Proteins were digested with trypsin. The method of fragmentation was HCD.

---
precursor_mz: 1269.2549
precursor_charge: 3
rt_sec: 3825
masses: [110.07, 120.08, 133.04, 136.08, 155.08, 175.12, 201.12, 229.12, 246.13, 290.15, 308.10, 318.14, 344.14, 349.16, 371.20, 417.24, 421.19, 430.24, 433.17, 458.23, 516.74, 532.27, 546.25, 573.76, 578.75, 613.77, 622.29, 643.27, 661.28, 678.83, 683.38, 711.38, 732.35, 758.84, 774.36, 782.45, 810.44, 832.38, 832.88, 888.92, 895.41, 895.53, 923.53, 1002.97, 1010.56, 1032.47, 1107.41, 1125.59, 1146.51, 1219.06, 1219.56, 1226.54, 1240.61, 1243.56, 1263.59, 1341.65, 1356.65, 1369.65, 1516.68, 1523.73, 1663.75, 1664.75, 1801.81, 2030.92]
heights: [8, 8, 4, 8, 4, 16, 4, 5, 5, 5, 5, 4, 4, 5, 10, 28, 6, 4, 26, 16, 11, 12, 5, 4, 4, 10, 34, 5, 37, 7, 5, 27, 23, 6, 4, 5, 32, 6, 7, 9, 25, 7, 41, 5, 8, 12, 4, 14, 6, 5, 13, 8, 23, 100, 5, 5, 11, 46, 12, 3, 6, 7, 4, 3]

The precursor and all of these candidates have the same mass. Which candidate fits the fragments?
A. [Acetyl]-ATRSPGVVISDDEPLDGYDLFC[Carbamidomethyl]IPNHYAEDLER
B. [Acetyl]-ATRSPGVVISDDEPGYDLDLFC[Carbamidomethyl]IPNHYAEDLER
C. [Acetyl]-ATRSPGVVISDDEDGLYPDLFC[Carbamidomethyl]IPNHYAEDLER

Candidate B. How many b and y ions match? 28 for A, 31 for B and 28 for C.

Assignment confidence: 99%
Peaks accounted for:
175.12,y1
417.24,y3
532.27,y4
732.35,y6
895.41,y7
1032.47,y8
516.74,y8^2+
1146.51,y9
573.76,y9^2+
1243.56,y10
622.29,y10^2+
1356.65,y11
678.83,y11^2+
1516.68,y12
758.84,y12^2+
1663.75,y13
832.38,y13^2+
888.92,y14^2+
1002.97,y16^2+
1219.06,y20^2+
371.20,b3
458.23,b4
711.38,b7
810.44,b8
923.53,b9
1010.56,b10
1125.59,b11
1240.61,b12
1369.65,b13
1523.73,b15
1801.81,b17
1226.54,y10-NH3
613.77,y10-NH3^2+
430.24,a4
683.38,a7
782.45,a8
895.53,a9
1341.65,a13
1263.59,p-NH3^3+
155.08,internal PG
201.12,internal IS
229.12,internal DL
308.10,internal FC[Carbamidomethyl]
318.14,internal PGY
344.14,internal DLD
349.16,internal PNH
421.19,internal LFC[Carbamidomethyl]
433.17,internal PGYD
546.25,internal PGYDL
661.28,internal PGYDLD
110.07,imm H
120.08,imm F
133.04,imm C(cam)
136.08,imm Y
832.88,y13^2+ iso1
1219.56,y20^2+ iso1
1664.75,y13 iso1